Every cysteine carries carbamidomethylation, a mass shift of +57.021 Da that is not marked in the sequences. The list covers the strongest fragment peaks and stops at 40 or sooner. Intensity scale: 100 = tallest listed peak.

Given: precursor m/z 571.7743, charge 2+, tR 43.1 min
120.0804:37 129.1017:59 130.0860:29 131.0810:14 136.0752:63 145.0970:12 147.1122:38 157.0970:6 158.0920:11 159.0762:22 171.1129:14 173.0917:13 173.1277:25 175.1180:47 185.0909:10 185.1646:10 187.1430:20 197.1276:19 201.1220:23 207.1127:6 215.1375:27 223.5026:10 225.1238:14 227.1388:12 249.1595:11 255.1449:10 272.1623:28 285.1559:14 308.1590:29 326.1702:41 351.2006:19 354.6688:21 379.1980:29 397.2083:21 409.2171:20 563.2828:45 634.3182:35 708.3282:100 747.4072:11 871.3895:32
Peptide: SAIYPSDSFR (0.99)
Modifications: none
Molecular formula: C51H75N13O17
Monoisotopic mass: 1141.5404 Da
Precursor mass error: -5.5 ppm
Bonds covered: 5 of 9
Species: Mus musculus
Measured neutral mass: 1141.534 Da
Specificity: one end was not made by the enzyme
Order taken from the database: S1-A2, P5-D7, S8-F9
Ion assignments: 120.08 -> imm. F, 131.08 -> a2, 136.08 -> imm. Y, 158.09 -> y1-NH3, 159.08 -> b2, 175.12 -> y1, 272.16 -> b3, 354.67 -> y6^2, 409.22 -> y3, 708.33 -> y6, 871.39 -> y7

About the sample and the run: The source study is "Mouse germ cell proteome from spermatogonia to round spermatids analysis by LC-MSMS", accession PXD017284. This sample is of Mus musculus origin. The sample: material: male germ cells; fraction: fraction 2. The proteins had been digested by trypsin. Instrument = Q Exactive HF; fragmentation = HCD.